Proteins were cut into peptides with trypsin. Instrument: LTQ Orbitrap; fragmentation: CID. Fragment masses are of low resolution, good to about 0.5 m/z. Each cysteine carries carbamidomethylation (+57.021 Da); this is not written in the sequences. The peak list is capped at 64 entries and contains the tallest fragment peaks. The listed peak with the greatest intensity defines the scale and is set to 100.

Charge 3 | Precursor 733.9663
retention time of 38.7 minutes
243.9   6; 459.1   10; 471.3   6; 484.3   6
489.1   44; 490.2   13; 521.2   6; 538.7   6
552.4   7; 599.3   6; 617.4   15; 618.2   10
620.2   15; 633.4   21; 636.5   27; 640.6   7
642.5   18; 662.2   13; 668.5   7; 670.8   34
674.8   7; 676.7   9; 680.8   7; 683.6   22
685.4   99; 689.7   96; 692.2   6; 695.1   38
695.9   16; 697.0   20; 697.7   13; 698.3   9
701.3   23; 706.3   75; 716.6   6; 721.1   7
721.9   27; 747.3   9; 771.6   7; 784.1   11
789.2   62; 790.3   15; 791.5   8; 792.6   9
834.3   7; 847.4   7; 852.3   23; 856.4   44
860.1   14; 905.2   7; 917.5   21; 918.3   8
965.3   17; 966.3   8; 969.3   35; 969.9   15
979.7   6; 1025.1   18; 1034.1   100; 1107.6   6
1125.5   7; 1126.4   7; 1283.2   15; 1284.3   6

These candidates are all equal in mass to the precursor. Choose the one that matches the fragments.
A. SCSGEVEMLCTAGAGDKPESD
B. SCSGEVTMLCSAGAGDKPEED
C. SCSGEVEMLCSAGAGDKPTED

Candidate B: SCSGEVTMLCSAGAGDKPEED. In terms of matched b and y ions, the counts are 5 for A, 20 for B and 5 for C.

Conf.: 0.99
Assignments:
  489.1 y4+
  617.4 y5+
  789.2 y7+
  917.5 y9+
  459.1 y9++
  538.7 y11++
  674.8 y13++
  521.2 b5+
  620.2 b6+
  721.1 b7+
  852.3 b8+
  965.3 b9+
  1125.5 b10+
  642.5 b12++
  670.8 b13++
  706.3 b14++
  792.6 b16++
  856.4 b17++
  969.3 b19++
  1034.1 b20++
  599.3 y5-H2O+
  834.3 b8-H2O+
  633.4 b12-H2O++
  847.4 b17-H2O++
  662.2 b13-H2O++ or b13-NH3++
  697.7 b14-H2O++ or b14-NH3++
  490.2 y4+ iso1
  790.3 y7+ iso1
  918.3 y9+ iso1
  966.3 b9+ iso1